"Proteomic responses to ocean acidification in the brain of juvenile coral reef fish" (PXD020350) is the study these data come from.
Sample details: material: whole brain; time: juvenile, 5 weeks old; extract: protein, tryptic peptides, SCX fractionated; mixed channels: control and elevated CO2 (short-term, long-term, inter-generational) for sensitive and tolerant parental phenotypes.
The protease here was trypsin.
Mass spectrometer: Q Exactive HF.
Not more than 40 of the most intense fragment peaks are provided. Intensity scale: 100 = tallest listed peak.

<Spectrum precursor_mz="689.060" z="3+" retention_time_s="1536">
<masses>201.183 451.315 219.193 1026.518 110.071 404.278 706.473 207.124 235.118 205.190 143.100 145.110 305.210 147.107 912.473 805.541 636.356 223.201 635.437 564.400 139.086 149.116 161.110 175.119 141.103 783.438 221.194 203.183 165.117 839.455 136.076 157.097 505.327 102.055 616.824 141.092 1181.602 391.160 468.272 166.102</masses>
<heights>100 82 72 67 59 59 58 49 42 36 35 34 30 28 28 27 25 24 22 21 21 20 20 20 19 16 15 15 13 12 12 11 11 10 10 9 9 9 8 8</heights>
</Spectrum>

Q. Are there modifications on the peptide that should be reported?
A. Yes: an iTRAQ 8-plex tag on the N-terminus and an iTRAQ 8-plex tag on K13.

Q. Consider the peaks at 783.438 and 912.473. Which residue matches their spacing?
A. gap=129.035; residue=glutamate (E); residue mass=129.043

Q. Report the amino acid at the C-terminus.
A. Lysine, K.

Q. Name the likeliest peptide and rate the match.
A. [iTRAQ8plex]-VTMFENPHVAAIK[iTRAQ8plex] (confidence 0.99)

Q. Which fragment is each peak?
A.
Imm-E	102.055
Imm-H	110.071
intact tag	305.210
int FEN	391.160
b1	404.278
y1	451.315
b2	505.327
y2	564.400
y3	635.437
y4	706.473
b4	783.438
y5	805.541
b5	912.473
b6	1026.518